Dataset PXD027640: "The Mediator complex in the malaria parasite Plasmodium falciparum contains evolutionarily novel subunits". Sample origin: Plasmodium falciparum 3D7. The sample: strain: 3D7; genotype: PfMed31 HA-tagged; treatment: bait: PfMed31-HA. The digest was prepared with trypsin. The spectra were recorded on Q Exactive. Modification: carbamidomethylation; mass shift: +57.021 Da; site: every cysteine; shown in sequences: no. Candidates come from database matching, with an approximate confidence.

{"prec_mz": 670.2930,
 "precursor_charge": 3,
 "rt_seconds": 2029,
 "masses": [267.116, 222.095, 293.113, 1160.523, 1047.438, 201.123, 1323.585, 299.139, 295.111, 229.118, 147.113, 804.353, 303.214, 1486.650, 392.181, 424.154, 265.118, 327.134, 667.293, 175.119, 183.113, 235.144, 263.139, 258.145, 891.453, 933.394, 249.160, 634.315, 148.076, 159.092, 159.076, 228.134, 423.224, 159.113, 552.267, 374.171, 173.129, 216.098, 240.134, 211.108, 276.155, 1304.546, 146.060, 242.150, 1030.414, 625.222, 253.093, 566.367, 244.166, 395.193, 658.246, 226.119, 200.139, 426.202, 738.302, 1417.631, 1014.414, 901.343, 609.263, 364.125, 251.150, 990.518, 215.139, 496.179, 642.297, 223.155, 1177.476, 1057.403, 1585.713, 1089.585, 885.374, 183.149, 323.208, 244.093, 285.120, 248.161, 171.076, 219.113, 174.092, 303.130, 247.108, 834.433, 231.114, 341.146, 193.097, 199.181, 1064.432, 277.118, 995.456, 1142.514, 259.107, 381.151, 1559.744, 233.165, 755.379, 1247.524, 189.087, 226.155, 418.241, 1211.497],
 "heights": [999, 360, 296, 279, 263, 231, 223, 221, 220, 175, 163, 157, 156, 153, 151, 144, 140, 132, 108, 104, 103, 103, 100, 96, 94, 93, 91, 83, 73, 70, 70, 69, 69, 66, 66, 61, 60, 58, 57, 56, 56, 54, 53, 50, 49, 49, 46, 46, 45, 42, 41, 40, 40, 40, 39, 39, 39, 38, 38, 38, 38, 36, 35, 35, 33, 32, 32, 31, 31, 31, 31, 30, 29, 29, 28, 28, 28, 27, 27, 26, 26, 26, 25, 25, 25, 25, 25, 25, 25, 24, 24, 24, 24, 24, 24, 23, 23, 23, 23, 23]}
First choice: MYEVYYLNEHDEFEK (0.99)
Monoisotopic mass: 2007.8560 Da
Precursor mass error: +0.6 ppm
Intensity explained: 43%
Backbone bonds with an ion: 13 of 14
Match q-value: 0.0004
Measured neutral mass: 2007.857 Da
Residues the ladder does not order: M1-Y2
Ion assignments: y1 (147.113), y2-H2O (258.145), a2 (267.116), y2 (276.155), b2 (295.111), internal-YEV-H2O (374.171), internal-NEH (381.151), internal-YEV (392.181), y3 (423.224), b3 (424.154), internal-VYY (426.202), internal-NEHD (496.179), y4 (552.267), y5 (667.293), y6 (804.353), y7 (933.394), y8-NH3 (1030.414), y8 (1047.438), y9-H2O (1142.514), y9 (1160.523), y10 (1323.585), y11 (1486.650), y12 (1585.713)